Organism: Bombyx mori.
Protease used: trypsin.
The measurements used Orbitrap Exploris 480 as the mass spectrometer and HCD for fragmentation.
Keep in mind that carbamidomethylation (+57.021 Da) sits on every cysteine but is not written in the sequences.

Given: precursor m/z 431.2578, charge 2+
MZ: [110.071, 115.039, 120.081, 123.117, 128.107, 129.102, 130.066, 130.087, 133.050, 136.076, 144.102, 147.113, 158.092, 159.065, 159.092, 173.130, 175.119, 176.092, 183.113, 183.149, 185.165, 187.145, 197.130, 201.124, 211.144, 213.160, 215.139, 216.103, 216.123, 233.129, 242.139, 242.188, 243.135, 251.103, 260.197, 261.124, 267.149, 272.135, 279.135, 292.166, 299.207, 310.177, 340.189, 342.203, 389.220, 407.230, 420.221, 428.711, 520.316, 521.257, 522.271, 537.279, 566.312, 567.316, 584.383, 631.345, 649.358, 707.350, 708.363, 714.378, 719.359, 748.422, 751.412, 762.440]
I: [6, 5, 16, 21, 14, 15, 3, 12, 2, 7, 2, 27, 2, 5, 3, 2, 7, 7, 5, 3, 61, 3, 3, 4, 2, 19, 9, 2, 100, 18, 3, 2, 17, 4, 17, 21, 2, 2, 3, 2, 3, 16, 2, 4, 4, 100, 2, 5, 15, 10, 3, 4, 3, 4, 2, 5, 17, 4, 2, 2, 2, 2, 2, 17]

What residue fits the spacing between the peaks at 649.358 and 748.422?
The spacing comes out at 99.064. That corresponds to valine (V), residue mass 99.068.

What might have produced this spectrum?
IVEM(ox)LIK
Probability correct: 90%

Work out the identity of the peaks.
147.113 (y(1)), 260.197 (y(2)), 520.316 (y(4)), 649.358 (y(5)), 748.422 (y(6)), 213.160 (b(2)), 342.203 (b(3)), 129.102 (y(1)-H2O), 130.087 (y(1)-NH3), 242.188 (y(2)-H2O), 631.345 (y(5)-H2O), 185.165 (a(2))

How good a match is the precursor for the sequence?
Using the theoretical m/z of 431.2593, one obtains an error of -3.6 ppm.

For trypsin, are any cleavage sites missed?
No, none.

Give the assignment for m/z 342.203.
At m/z 342.203: b(3), corresponding to the first 3 residues (IVE), charge 1+.